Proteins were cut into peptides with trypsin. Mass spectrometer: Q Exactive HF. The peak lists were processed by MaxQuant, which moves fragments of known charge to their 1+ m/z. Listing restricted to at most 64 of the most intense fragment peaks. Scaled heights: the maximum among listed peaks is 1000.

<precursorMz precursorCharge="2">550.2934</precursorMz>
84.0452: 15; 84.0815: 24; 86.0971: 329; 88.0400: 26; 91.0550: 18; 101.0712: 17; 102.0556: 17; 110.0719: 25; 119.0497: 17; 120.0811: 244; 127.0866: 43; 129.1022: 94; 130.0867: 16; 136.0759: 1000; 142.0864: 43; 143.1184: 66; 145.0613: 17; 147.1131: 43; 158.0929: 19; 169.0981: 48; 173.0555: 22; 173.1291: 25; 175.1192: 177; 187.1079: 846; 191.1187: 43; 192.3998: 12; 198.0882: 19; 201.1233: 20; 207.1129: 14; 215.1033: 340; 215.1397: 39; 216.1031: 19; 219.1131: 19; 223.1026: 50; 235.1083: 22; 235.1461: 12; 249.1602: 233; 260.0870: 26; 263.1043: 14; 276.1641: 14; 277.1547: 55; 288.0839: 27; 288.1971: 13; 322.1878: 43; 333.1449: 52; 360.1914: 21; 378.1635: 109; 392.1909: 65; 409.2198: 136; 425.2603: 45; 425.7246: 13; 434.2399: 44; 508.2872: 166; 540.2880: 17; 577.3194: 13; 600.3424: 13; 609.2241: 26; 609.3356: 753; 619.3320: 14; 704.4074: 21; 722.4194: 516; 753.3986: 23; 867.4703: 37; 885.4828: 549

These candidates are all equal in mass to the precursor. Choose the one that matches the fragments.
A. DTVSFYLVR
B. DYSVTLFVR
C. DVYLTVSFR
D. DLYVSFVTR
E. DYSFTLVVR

Option C, DVYLTVSFR. The b and y ions that match come to 1 for A, 1 for B, 9 for C, 3 for D and 1 for E.

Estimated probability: 0.99
Fragment matches: {"86.0971": "immonium L/I", "88.0400": "a1", "120.0811": "immonium F", "136.0759": "immonium Y", "158.0929": "y1-NH3", "173.1291": "TV-CO internal", "175.1192": "y1", "187.1079": "a2", "201.1233": "TV internal", "207.1129": "SF-CO internal", "215.1033": "b2", "215.1397": "LT internal", "235.1083": "SF internal", "249.1602": "YL-CO internal", "277.1547": "YL internal", "322.1878": "y2", "378.1635": "b3", "392.1909": "y3-NH3", "409.2198": "y3", "434.2399": "y7-H2O^2+", "508.2872": "y4", "609.3356": "y5", "704.4074": "y6-H2O", "722.4194": "y6", "867.4703": "y7-H2O", "885.4828": "y7"}